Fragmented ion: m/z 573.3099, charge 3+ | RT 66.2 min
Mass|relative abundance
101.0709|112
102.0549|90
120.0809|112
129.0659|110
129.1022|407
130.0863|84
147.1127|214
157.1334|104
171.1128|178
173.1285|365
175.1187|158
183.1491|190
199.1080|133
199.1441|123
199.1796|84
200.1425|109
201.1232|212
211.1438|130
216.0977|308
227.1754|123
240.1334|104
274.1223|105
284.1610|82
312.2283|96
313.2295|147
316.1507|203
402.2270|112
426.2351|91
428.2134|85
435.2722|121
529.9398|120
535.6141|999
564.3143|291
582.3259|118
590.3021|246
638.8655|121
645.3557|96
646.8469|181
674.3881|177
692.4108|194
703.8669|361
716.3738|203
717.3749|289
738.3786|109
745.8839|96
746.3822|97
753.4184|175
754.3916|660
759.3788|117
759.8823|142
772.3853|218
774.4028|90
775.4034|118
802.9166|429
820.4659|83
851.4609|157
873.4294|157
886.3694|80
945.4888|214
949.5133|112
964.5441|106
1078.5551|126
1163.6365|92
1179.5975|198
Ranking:
1) LPTNLTEEQKELFR: confident
PTMs: none; Chemical formula: C76H124N20O25; Matched intensity: 45%; Bonds covered: 12 of 13; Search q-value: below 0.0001; Neutral mass: 1716.908 Da; Order not fixed by the main ion series: L12-F13
Fragment annotation:
101.0709	immonium Q
102.0549	immonium E
120.0809	immonium F
175.1187	y1
183.1491	a2
211.1438	b2
402.2270	y6-17(2+)
426.2351	b4
435.2722	y3
535.6141	y13(3+)
564.3143	y4
590.3021	y9(2+)
646.8469	y10(2+)
692.4108	y5
703.8669	y11(2+)
745.8839	y12-17(2+)
746.3822	y12-17(2+)+i
754.3916	y12(2+)
802.9166	y13(2+)
820.4659	y6
949.5133	y7
1078.5551	y8
1179.5975	y9

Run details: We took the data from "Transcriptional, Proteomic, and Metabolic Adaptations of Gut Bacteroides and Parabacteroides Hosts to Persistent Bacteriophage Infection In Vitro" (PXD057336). The digestion used trypsin. Spectra from Orbitrap Exploris 480, fragmentation method HCD.